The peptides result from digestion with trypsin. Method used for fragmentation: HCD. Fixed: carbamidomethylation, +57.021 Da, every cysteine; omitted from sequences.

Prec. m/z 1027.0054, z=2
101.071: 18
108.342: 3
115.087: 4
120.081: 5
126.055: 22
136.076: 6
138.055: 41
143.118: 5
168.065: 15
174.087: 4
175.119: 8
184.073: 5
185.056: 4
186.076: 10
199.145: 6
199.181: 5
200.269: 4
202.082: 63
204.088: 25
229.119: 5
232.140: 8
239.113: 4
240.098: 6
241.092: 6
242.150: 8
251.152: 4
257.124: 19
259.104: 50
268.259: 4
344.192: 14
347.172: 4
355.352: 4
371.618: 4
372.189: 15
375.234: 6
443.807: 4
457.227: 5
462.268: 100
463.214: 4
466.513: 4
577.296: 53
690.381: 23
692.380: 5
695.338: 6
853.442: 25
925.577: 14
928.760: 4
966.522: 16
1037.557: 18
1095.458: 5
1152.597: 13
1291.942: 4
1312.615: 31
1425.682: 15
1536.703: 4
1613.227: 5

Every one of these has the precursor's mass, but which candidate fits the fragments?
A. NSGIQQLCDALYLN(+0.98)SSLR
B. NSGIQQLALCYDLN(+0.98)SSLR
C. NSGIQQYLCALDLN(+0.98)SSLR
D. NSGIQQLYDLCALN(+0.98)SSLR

Choose A, NSGIQQLCDALYLN(+0.98)SSLR.

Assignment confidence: 0.99
Peak identities: 175.12 y1, 375.23 y3, 462.27 y4, 577.30 y5, 690.38 y6, 853.44 y7, 966.52 y8, 1037.56 y9, 1152.60 y10, 1312.62 y11, 1425.68 y12, 202.08 b2, 259.10 b3, 372.19 b4, 184.07 b2-H2O, 185.06 b2-NH3, 241.09 b3-H2O, 174.09 a2, 344.19 a4, 229.12 int. LN(+0.98), 242.15 int. IQ, 257.12 int. QQ, 101.07 imm(Q), 136.08 imm(Y)